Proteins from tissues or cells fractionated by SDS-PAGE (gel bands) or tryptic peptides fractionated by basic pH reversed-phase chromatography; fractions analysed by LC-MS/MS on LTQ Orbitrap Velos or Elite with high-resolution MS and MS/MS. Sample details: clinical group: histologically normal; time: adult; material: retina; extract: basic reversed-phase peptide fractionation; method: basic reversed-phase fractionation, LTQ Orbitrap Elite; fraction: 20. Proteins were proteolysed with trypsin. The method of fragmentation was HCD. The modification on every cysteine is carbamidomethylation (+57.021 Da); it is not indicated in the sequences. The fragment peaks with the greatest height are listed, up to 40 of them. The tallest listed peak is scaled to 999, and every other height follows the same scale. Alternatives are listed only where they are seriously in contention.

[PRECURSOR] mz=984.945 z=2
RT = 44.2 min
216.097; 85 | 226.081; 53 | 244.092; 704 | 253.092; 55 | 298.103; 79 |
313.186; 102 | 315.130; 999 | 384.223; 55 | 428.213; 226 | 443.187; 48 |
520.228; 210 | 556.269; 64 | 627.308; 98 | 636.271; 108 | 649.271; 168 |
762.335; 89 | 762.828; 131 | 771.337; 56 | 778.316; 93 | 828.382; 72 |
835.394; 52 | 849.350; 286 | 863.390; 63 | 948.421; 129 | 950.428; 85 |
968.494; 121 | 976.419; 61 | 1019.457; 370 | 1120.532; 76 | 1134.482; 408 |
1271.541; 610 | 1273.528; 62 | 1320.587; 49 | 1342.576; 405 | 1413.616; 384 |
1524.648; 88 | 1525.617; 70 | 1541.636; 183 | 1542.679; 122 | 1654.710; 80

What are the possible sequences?
NEAIQAAHDAVAQ[Deamidated]EGQCR
Probability: 99%

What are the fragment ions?
a2 at 216.097, b2-H2O at 226.081, b2 at 244.092, int(HD) at 253.092, b3-NH3 at 298.103, int(AIQ) at 313.186, b3 at 315.130, int(AIQA) at 384.223, b4 at 428.213, y4 at 520.228, b5 at 556.269, b6 at 627.308, y11++ at 636.271, y5 at 649.271, y14-H2O++ at 762.335, y14-NH3++ at 762.828, y14++ at 771.337, y6 at 778.316, y7 at 849.350, y8 at 948.421, b9 at 950.428, y9 at 1019.457, b11 at 1120.532, y10 at 1134.482, y11 at 1271.541, y12 at 1342.576, y13 at 1413.616, y14-NH3 at 1524.648